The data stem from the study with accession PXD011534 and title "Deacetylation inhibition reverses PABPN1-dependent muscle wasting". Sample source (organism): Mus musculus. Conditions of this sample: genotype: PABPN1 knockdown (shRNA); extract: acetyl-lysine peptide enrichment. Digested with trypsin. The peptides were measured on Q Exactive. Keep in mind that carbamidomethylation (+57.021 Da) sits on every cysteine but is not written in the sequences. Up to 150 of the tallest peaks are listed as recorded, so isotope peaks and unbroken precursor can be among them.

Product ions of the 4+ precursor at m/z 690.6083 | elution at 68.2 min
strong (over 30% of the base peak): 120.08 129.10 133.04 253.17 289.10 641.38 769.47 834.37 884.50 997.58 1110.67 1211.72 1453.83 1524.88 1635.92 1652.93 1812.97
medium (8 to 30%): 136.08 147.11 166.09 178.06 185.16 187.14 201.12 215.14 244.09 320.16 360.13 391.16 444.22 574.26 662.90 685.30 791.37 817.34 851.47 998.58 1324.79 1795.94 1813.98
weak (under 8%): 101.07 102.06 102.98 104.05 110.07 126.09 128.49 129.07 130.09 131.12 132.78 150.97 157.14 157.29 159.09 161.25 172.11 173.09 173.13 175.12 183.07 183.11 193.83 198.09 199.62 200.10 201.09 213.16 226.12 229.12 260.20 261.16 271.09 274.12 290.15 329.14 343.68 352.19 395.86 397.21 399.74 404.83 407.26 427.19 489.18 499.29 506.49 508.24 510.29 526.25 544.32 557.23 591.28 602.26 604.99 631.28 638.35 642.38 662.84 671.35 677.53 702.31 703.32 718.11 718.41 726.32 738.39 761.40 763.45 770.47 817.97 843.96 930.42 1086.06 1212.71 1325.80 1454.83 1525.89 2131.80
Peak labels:
147.11	y1 +K
260.20	y2 +I
407.26	y3 +F
544.32	y4 +H
641.38	y5 +P
769.47	y6 +K
884.50	y7 +D
997.58	y8 +I
499.29	y8 2+
1110.67	y9 +I
1211.72	y10 +T
1324.79	y11 +L
662.90	y11 2+
1453.83	y12 +E
1524.88	y13 +A
1652.93	y14 +Q
1812.97	y15 +C
604.99	y15 3+
444.22	b4
591.28	b5 +F
834.37	b8 +GAD
129.10	y1-H2O
130.09	y1-NH3
718.41	y12-H2O 2+
1635.92	y14-NH3
817.97	y14-H2O 2+
1795.94	y15-NH3
427.19	b4-NH3
574.26	b5-NH3
631.28	b6-NH3
702.31	b7-NH3
817.34	b8-NH3
930.42	b9-NH3
129.07	int. GA
172.11	int. QA-CO
173.09	int. AE-CO
183.07	int. AE-H2O
187.14	int. LT-CO
200.10	int. QA
201.09	int. AE
201.12	int. DI-CO
215.14	int. LT
229.12	int. DI
244.09	int. GAD
274.12	int. IC
289.10	int. CQ
329.14	int. QAE
360.13	int. CQA
391.16	int. FGAD
489.18	int. CQAE
101.07	imm. Q
102.06	imm. E
110.07	imm. H
120.08	imm. F
133.04	imm. C(cam)
642.38	y5 isotope
703.32	b7-NH3 isotope
770.47	y6 isotope
998.58	y8 isotope
1212.71	y10 isotope
1325.80	y11 isotope
1454.83	y12 isotope
1525.89	y13 isotope
1813.98	y15 isotope
Rank 1: ASNK[Carbamyl]FGADICQAELTIIDKPHFIK
Conf.: probable
Elemental formula: C123H195N33O37S
Theoretical neutral mass: 2758.4112 Da
Precursor mass error: -2.6 ppm
Protein match: Titin (Ttn, A2ASS6)
Protein's organism: Mus musculus
Measured neutral mass: 2758.404 Da